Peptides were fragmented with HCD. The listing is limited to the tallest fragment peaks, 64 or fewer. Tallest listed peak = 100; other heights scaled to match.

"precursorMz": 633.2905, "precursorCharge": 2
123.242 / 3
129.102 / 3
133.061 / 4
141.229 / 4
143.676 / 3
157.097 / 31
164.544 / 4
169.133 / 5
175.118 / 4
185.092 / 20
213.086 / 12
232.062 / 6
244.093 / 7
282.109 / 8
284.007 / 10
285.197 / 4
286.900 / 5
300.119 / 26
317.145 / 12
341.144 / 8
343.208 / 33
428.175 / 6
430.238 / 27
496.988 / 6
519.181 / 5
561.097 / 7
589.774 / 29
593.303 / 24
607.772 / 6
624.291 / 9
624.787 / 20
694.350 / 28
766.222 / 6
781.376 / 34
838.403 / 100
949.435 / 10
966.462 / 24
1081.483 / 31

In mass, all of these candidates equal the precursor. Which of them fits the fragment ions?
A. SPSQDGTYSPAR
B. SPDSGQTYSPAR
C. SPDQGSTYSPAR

Final answer: C, SPDQGSTYSPAR. Series b and y, matched ions: 8 for A, 10 for B and 13 for C.

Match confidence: confident
Explained peaks: [(175.12, "y1"), (343.21, "y3"), (430.24, "y4"), (593.30, "y5"), (694.35, "y6"), (781.38, "y7"), (838.40, "y8"), (966.46, "y9"), (1081.48, "y10"), (589.77, "y11 2+"), (185.09, "b2"), (300.12, "b3"), (428.18, "b4"), (949.44, "y9-NH3"), (282.11, "b3-H2O"), (157.10, "a2"), (624.29, "precursor-H2O 2+"), (213.09, "internal PD"), (244.09, "internal DQ"), (341.14, "internal PDQ")]